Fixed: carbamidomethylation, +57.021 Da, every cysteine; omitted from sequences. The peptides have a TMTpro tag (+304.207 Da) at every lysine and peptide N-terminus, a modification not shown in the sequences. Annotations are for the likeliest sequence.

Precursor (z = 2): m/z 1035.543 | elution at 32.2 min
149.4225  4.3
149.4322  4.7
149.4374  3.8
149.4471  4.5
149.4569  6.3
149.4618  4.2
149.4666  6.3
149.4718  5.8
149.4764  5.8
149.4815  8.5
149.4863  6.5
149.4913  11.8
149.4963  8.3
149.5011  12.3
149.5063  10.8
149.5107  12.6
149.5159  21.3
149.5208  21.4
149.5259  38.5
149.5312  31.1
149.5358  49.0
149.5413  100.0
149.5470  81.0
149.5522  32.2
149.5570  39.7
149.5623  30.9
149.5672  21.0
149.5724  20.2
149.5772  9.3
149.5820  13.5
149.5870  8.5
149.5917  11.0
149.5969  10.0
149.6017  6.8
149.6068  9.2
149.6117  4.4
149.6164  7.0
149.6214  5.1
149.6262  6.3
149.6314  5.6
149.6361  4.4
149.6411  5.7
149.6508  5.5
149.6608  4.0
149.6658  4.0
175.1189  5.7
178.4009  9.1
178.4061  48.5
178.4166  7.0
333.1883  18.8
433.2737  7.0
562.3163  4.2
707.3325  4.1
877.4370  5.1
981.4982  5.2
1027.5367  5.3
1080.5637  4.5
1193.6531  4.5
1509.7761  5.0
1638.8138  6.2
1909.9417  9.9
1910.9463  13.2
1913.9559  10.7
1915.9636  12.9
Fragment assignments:
y1	175.1189
y3	333.1883
y7	707.3325
y9	877.4370
b1	433.2737
b2	562.3163
b5	981.4982
b6	1080.5637
b7	1193.6531
Top candidate: QEQQYVLAVTASDGTR
Estimated confidence: high, 90%
PTMs: only the fixed ones
Formula: C82[13C]7H145N23[15N]2O31
Calculated mass: 2069.0714 Da
Taxon: Homo sapiens

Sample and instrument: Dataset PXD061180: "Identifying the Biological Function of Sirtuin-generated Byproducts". Organism of origin: Homo sapiens. Proteolysis: trypsin. Measured on Orbitrap Fusion Lumos (HCD).